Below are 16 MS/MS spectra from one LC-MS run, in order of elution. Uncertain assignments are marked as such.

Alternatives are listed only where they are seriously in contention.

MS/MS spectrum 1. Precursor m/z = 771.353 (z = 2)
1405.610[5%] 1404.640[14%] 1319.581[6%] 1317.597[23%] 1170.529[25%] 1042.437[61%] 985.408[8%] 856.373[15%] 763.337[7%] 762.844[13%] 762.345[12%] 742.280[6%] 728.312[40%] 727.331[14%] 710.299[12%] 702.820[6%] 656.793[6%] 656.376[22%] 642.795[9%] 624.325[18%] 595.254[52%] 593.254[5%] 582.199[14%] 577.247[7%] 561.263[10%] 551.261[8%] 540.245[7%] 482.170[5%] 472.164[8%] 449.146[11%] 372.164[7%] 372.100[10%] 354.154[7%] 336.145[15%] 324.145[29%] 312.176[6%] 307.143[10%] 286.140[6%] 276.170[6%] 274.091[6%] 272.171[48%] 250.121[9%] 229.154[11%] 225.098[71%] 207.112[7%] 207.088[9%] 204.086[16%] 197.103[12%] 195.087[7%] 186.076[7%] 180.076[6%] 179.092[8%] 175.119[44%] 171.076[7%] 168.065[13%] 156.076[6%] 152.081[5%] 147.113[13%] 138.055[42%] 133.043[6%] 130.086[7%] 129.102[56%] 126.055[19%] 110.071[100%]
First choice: HSFKGEECPAGSHR
Posterior probability: 99%
Chemical formula: C64H96N22O21S | Share of listed intensity explained: 45%
Ion assignments: 175.119 = y1, 312.176 = y2, 624.325 = y6, 727.331 = y7, 856.373 = y8, 985.408 = y9, 1042.437 = y10, 1170.529 = y11, 1317.597 = y12, 1404.640 = y13, 702.820 = y13 2+, 225.098 = b2, 372.164 = b3, 710.299 = y7-NH3, 577.247 = y11-NH3 2+, 207.088 = b2-H2O, 354.154 = b3-H2O, 197.103 = a2, 762.345 = prec-H2O 2+, 762.844 = prec-NH3 2+, 276.170 = int FK, 110.071 = immonium H

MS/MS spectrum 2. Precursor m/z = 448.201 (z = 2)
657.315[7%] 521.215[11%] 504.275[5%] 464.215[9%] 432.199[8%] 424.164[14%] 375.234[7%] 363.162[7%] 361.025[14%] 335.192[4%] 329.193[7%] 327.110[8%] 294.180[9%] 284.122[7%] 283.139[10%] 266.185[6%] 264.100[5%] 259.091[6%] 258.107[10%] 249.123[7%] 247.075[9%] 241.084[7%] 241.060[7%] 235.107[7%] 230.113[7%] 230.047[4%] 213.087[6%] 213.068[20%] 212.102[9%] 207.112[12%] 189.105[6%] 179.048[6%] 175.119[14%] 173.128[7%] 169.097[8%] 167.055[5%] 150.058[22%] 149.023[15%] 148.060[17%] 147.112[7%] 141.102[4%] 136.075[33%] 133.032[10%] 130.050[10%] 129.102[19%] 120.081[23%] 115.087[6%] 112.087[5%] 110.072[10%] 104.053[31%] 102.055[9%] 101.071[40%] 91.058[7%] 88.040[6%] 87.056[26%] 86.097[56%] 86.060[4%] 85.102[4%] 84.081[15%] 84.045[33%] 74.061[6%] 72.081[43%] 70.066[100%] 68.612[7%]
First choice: YAQTPANM
Posterior probability: 70%
Other contenders: another sequence or form (30%)
Ion assignments: 150.058 = y1, 264.100 = y2, 235.107 = b2, 363.162 = b3, 464.215 = b4, 247.075 = y2-NH3, 207.112 = a2, 283.139 = int PAN, 70.066 = immonium P, 74.061 = immonium T, 84.045 = immonium Q-NH3, 87.056 = immonium N, 101.071 = immonium Q, 104.053 = immonium M, 136.075 = immonium Y

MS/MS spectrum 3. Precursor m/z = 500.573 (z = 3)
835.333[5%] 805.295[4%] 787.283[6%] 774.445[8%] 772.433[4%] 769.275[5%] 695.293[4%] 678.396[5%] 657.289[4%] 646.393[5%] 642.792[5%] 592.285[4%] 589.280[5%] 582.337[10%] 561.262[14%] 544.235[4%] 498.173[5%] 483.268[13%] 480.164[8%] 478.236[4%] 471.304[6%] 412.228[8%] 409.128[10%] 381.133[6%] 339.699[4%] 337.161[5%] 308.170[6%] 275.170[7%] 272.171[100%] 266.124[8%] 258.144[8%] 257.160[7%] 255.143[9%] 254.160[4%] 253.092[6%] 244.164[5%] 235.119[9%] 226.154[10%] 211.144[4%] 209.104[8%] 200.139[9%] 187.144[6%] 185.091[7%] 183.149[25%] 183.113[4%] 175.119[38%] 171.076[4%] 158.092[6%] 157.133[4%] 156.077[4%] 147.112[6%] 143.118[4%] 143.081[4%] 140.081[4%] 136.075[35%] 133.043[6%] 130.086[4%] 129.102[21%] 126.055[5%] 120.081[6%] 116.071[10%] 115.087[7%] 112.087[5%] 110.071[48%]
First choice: ECGHAYSGIVAHQK
Posterior probability: 99%
Chemical formula: C64H98N20O20S | Share of listed intensity explained: 37%
Ion assignments: 147.112 = y1, 275.170 = y2, 412.228 = y3, 483.268 = y4, 582.337 = y5, 498.173 = b5, 805.295 = b8, 129.102 = y1-H2O, 130.086 = y1-NH3, 257.160 = y2-H2O, 258.144 = y2-NH3, 678.396 = y6-NH3, 339.699 = y6-NH3 2+, 409.128 = b4-H2O, 480.164 = b5-H2O, 787.283 = b8-H2O, 266.124 = int GHA, 308.170 = int VAH, 337.161 = int AHQ, 110.071 = immonium H, 136.075 = immonium Y

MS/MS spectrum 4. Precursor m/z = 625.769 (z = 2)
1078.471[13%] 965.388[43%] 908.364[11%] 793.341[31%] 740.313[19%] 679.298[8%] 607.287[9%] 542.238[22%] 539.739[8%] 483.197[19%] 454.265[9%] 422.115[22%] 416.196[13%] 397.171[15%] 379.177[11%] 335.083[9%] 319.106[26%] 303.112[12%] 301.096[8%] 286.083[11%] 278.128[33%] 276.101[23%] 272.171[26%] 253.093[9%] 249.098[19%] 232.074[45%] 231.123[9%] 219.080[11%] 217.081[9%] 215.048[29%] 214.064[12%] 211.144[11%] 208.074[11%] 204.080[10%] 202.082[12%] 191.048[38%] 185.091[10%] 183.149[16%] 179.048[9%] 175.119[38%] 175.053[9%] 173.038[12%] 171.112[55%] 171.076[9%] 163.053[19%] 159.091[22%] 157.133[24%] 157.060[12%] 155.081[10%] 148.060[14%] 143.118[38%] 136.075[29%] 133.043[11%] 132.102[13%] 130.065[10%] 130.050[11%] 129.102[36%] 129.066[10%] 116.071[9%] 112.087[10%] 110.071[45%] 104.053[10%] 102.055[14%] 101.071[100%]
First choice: none found

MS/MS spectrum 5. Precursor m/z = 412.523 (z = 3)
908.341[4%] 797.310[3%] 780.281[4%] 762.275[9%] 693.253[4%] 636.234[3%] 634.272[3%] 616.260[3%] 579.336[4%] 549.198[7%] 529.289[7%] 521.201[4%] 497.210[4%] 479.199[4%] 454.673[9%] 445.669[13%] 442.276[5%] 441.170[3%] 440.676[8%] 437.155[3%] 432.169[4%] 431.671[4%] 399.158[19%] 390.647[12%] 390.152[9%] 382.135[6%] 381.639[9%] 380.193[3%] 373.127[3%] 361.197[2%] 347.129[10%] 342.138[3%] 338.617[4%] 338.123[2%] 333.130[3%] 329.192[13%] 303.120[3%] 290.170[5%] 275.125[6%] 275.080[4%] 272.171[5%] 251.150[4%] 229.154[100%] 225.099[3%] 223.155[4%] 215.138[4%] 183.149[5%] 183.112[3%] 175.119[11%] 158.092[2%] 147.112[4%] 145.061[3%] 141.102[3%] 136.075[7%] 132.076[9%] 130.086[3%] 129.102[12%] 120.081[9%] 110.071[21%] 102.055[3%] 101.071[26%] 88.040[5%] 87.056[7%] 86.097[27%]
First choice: NC[+57.0215]HHSGSQVPL
Posterior probability: 99%
Chemical formula: C50H78N18O17S | Share of listed intensity explained: 59%
Ion assignments: 229.154 = y2, 275.080 = b2, 549.198 = b4, 636.234 = b5, 693.253 = b6, 347.129 = b6 2+, 780.281 = b7, 390.647 = b7 2+, 908.341 = b8, 454.673 = b8 2+, 338.123 = b6-H2O 2+, 338.617 = b6-NH3 2+, 762.275 = b7-H2O, 381.639 = b7-H2O 2+, 382.135 = b7-NH3 2+, 445.669 = b8-H2O 2+, 87.056 = a1, 521.201 = a4, 145.061 = int SG, 225.099 = int HS, 275.125 = int HH, 86.097 = immonium L/I, 101.071 = immonium Q, 110.071 = immonium H

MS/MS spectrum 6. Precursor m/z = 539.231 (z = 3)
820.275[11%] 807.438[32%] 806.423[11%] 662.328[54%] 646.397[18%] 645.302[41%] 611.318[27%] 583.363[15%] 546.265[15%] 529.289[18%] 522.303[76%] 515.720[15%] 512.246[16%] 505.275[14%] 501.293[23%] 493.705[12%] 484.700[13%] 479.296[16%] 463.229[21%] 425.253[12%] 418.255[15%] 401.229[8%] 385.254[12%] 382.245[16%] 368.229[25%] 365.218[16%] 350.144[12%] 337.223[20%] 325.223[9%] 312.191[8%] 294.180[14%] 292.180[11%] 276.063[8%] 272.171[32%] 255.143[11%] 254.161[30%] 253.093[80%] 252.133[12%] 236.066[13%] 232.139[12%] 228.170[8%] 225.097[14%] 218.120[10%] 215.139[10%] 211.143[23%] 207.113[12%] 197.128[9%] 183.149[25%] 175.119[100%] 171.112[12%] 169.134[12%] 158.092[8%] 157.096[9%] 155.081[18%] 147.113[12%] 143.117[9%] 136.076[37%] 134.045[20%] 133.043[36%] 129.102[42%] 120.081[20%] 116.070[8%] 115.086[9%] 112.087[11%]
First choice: DHPLTC[+57.0215]DDPRFQD
Posterior probability: 75%
Other contenders: another sequence or form (25%)
Ion assignments: 134.045 = y1, 662.328 = y5, 253.093 = b2, 350.144 = b3, 463.229 = b4, 645.302 = y5-NH3, 546.265 = b5-H2O, 225.097 = a2, 294.180 = int PLT-H2O, 312.191 = int PLT, 401.229 = int PRF, 529.289 = int PRFQ, 112.087 = immonium R-NH3, 120.081 = immonium F, 133.043 = immonium C(cam)

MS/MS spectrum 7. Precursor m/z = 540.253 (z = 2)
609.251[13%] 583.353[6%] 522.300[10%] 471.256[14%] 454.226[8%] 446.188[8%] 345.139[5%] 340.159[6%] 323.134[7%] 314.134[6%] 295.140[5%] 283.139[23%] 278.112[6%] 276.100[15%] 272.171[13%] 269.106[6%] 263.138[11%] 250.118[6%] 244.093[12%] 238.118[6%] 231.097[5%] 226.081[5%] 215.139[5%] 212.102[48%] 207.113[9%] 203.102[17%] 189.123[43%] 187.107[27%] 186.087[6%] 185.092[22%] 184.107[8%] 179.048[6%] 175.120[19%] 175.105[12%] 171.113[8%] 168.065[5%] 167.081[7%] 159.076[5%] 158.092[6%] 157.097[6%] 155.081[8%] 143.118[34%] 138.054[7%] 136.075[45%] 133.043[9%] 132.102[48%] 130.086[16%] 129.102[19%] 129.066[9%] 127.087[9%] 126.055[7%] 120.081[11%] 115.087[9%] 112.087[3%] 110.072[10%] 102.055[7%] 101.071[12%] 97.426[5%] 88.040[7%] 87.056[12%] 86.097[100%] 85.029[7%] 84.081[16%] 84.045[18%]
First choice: TTENYPNAGL
Posterior probability: 99%
Chemical formula: C46H70N12O18 | Share of listed intensity explained: 47%
Ion assignments: 132.102 = y1, 189.123 = y2, 471.256 = y5, 203.102 = b2, 446.188 = b4, 609.251 = b5, 171.113 = y2-H2O, 454.226 = y5-NH3, 185.092 = b2-H2O, 314.134 = b3-H2O, 175.105 = a2, 283.139 = int PNA, 340.159 = int PNAG, 345.139 = int TEN, 84.045 = immonium E-H2O, 86.097 = immonium L/I, 87.056 = immonium N, 102.055 = immonium E, 136.075 = immonium Y

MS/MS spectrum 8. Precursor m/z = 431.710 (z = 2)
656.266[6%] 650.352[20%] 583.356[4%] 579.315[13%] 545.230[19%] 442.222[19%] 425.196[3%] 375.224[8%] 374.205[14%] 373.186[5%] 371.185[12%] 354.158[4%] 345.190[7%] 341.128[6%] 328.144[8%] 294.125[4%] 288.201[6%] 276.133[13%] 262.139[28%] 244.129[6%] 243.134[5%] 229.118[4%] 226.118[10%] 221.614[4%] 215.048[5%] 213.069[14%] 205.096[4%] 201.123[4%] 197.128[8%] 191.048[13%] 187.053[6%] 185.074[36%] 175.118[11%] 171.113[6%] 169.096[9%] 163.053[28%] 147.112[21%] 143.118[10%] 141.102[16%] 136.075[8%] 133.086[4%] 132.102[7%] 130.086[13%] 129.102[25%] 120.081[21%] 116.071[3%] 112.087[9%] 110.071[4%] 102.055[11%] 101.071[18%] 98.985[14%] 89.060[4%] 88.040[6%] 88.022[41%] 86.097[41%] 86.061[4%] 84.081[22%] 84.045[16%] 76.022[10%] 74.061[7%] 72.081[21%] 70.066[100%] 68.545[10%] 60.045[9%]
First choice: not identified

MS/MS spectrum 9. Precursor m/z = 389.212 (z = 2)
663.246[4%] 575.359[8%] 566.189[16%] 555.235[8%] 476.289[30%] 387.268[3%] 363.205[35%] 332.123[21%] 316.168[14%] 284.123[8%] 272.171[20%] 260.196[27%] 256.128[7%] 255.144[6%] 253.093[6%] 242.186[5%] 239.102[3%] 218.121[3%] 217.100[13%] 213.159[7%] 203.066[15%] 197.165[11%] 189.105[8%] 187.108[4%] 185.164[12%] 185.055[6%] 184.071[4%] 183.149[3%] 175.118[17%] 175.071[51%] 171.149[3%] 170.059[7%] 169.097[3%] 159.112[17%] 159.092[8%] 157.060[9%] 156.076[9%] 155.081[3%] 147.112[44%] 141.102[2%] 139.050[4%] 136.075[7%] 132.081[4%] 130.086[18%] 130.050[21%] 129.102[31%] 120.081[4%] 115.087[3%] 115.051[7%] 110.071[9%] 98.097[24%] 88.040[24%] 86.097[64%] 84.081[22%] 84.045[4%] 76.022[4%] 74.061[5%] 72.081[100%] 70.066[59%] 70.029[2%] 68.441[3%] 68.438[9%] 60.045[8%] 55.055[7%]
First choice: DSVICLK
Posterior probability: 99%
Chemical formula: C33H60N8O11S | Share of listed intensity explained: 62%
Ion assignments: 147.112 = y1, 260.196 = y2, 363.205 = y3, 476.289 = y4, 575.359 = y5, 203.066 = b2, 129.102 = y1-H2O, 130.086 = y1-NH3, 242.186 = y2-H2O, 185.055 = b2-H2O, 284.123 = b3-H2O, 88.040 = a1, 175.071 = a2, 159.112 = int SV-CO, 169.097 = int SV-H2O, 185.164 = int VI-CO, 187.108 = int SV, 189.105 = int IC-CO, 213.159 = int VI, 217.100 = int IC, 316.168 = int VIC, 60.045 = immonium S, 72.081 = immonium V, 84.081 = immonium K-NH3, 86.097 = immonium L/I

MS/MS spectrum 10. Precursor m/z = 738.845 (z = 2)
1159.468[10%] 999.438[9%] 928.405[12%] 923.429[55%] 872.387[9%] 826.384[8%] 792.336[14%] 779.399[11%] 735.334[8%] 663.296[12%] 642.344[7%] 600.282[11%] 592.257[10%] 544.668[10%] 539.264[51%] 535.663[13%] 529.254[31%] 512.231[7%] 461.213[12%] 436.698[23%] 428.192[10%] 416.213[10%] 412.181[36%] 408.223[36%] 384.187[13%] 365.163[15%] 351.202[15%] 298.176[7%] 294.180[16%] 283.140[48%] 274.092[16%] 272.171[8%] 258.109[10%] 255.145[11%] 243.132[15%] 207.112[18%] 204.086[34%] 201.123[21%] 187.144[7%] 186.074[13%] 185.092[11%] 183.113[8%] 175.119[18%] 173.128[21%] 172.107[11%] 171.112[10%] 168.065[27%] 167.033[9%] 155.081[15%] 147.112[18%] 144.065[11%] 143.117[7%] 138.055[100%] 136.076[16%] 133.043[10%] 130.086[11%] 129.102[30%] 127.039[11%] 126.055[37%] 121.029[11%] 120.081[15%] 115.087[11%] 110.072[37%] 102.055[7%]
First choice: AAPGQEPPEHMAEL
Posterior probability: 60%
Other contenders: another sequence or form (40%)
Ion assignments: 600.282 = y5, 826.384 = y7, 923.429 = y8, 243.132 = y2-H2O, 115.087 = a2, 102.055 = immonium E, 110.072 = immonium H

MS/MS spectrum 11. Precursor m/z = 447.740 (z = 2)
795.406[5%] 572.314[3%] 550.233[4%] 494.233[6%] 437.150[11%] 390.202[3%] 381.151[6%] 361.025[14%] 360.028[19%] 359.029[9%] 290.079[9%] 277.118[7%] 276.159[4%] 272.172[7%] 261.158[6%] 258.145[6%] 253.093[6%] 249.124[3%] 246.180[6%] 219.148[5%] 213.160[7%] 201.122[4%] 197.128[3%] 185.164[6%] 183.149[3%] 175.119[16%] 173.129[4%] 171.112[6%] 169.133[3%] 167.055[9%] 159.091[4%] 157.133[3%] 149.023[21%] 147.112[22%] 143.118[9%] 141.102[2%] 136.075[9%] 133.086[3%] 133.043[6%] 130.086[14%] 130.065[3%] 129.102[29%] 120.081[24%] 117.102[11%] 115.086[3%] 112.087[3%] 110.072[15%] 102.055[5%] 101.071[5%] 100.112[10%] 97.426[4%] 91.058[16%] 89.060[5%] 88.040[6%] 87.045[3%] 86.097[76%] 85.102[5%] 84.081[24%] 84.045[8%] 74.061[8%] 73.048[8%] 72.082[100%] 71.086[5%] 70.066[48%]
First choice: VC[+57.0215]EFLVK
Posterior probability: 35%
Other contenders: another sequence or form (65%)
Ion assignments: 147.112 = y1, 246.180 = y2, 795.406 = y6, 129.102 = y1-H2O, 130.086 = y1-NH3, 390.202 = int EFL, 437.150 = int C[+57.0215]EF, 550.233 = int C[+57.0215]EFL, 72.082 = immonium V, 84.045 = immonium E-H2O, 84.081 = immonium K-NH3, 86.097 = immonium L/I, 102.055 = immonium E, 120.081 = immonium F, 133.043 = immonium C(cam)

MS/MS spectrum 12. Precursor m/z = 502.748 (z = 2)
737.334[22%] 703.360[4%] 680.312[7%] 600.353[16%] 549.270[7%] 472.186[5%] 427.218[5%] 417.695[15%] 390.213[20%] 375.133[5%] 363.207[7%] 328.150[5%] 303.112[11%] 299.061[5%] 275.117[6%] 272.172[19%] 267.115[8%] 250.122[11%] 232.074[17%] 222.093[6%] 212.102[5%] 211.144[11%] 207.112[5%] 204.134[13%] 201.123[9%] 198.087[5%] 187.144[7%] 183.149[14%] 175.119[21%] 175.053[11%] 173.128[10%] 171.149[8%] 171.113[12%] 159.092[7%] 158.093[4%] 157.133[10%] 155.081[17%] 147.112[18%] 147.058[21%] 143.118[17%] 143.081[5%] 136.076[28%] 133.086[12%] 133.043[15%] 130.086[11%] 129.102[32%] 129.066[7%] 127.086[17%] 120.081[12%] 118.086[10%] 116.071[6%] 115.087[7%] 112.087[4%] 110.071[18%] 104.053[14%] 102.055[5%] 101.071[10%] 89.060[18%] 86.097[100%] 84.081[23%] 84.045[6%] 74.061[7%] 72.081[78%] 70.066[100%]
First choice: LGPGMADICK
Posterior probability: 95%
Chemical formula: C42H73N11O13S2 | Share of listed intensity explained: 42%
Ion assignments: 147.112 = y1, 250.122 = y2, 363.207 = y3, 549.270 = y5, 680.312 = y6, 737.334 = y7, 417.695 = y8 2+, 171.113 = b2, 129.102 = y1-H2O, 130.086 = y1-NH3, 143.118 = a2, 212.102 = int GPG, 375.133 = int GMAD, 472.186 = int PGMAD, 70.066 = immonium P, 84.081 = immonium K-NH3, 86.097 = immonium L/I, 104.053 = immonium M

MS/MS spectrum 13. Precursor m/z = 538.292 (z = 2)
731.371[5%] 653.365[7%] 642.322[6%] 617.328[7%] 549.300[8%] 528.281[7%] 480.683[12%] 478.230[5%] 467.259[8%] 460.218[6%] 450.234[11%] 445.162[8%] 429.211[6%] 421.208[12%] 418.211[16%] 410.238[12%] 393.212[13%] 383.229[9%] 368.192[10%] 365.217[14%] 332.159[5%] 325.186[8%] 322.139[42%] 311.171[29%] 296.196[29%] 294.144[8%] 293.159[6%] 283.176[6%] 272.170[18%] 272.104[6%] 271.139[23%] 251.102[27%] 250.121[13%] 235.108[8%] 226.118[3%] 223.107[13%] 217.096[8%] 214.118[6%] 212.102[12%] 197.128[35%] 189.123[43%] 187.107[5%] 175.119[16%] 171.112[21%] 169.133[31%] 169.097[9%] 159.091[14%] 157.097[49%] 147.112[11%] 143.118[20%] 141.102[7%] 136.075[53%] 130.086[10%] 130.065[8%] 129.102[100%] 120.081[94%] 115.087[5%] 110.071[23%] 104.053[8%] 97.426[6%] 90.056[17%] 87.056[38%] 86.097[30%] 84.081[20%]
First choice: GVNPVVSYAVA
Posterior probability: 99%
Chemical formula: C49H78N12O15 | Share of listed intensity explained: 47%
Ion assignments: 90.056 = y1, 189.123 = y2, 157.097 = b2, 271.139 = b3, 368.192 = b4, 467.259 = b5, 653.365 = b7, 171.112 = y2-H2O, 450.234 = b5-NH3, 549.300 = b6-NH3, 129.102 = a2, 296.196 = int PVV, 311.171 = int VNP, 322.139 = int SYA, 383.229 = int PVVS, 410.238 = int VNPV, 421.208 = int VSYA, 617.328 = int PVVSYA, 87.056 = immonium N, 136.075 = immonium Y

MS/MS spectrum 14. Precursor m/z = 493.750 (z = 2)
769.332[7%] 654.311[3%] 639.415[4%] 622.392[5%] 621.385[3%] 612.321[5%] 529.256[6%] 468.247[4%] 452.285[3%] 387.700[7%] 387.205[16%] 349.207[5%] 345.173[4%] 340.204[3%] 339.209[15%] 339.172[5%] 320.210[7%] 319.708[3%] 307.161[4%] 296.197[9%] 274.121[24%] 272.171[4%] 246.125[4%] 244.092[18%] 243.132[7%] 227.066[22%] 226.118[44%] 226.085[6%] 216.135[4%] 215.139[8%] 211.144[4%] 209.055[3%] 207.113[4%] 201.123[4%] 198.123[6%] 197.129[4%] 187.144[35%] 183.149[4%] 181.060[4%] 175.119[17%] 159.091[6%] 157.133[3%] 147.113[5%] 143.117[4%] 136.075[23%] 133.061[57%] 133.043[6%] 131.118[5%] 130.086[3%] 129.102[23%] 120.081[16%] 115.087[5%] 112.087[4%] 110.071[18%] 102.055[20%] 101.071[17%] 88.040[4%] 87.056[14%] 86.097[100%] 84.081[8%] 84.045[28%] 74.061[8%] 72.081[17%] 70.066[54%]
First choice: LC[+57.0215]LPQIEN
Posterior probability: 90%
Chemical formula: C42H71N11O14S | Share of listed intensity explained: 47%
Ion assignments: 133.061 = y1, 274.121 = b2, 387.205 = b3, 612.321 = b5, 244.092 = y2-H2O, 246.125 = a2, 452.285 = int LPQI, 468.247 = int PQIE, 70.066 = immonium P, 84.045 = immonium E-H2O, 86.097 = immonium L/I, 87.056 = immonium N, 101.071 = immonium Q, 102.055 = immonium E, 133.043 = immonium C(cam)

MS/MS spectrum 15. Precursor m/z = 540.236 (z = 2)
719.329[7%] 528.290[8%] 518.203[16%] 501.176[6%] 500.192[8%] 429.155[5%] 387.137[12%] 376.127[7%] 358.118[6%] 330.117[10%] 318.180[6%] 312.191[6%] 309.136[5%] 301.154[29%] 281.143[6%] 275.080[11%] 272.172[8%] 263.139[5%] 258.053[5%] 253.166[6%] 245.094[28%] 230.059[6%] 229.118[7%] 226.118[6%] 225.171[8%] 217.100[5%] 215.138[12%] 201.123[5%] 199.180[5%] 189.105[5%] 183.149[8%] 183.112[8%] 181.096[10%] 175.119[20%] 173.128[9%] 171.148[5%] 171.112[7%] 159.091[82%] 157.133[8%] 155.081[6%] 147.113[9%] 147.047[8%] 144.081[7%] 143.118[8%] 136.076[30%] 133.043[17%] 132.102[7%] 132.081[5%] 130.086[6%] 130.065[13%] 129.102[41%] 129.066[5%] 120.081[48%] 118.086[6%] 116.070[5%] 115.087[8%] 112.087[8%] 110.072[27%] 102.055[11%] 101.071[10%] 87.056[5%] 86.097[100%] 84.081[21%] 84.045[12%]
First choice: C[+57.0215]NTAAPM[+15.9949]WL
Posterior probability: 50%
Other contenders: C[+57.0215]NTAAP[+15.9949]MWL (25%); another sequence or form (25%)
Ion assignments under the best match: 132.102 = y1, 318.180 = y2, 275.080 = b2, 376.127 = b3, 518.203 = b5, 258.053 = b2-NH3, 358.118 = b3-H2O, 429.155 = b4-H2O, 500.192 = b5-H2O, 501.176 = b5-NH3, 133.043 = a1, 86.097 = immonium L/I, 87.056 = immonium N, 159.091 = immonium W

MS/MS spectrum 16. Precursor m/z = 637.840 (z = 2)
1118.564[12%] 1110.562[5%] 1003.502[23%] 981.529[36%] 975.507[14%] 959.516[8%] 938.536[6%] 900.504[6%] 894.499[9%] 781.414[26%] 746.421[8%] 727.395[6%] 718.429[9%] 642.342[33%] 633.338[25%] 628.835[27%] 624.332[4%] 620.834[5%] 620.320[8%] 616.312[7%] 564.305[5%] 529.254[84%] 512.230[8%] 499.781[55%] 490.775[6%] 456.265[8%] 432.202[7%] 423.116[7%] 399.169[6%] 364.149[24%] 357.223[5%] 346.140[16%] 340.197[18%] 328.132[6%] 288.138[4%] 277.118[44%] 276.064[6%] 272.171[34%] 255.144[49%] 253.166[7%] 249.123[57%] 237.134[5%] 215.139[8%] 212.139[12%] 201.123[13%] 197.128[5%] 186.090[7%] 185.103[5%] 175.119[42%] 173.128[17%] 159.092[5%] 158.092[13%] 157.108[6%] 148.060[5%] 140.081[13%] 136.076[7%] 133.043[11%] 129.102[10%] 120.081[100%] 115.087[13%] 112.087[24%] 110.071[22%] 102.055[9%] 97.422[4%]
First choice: FESIRLPGCPR
Posterior probability: 99%
Chemical formula: C56H91N17O15S | Share of listed intensity explained: 77%
Ion assignments: 175.119 = y1, 272.171 = y2, 432.202 = y4, 529.254 = y5, 642.342 = y6, 456.265 = y8 2+, 499.781 = y9 2+, 564.305 = y10 2+, 277.118 = b2, 364.149 = b3, 633.338 = b5, 746.421 = b6, 1003.502 = b9, 157.108 = y1-H2O, 158.092 = y1-NH3, 255.144 = y2-NH3, 512.230 = y5-NH3, 781.414 = y7-NH3, 894.499 = y8-NH3, 981.529 = y9-NH3, 490.775 = y9-H2O 2+, 1110.562 = y10-NH3, 346.140 = b3-H2O, 616.312 = b5-NH3, 249.123 = a2, 975.507 = a9, 628.835 = prec-H2O 2+, 173.128 = int SI-CO, 201.123 = int SI, 357.223 = int SIR, 102.055 = immonium E, 112.087 = immonium R-NH3, 120.081 = immonium F

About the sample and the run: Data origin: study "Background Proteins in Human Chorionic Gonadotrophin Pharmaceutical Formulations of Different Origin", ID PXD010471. Organism(s): Homo sapiens. Protease for the digest: trypsin. The peptide ions were fragmented by HCD; the mass spectrometer was Q Exactive.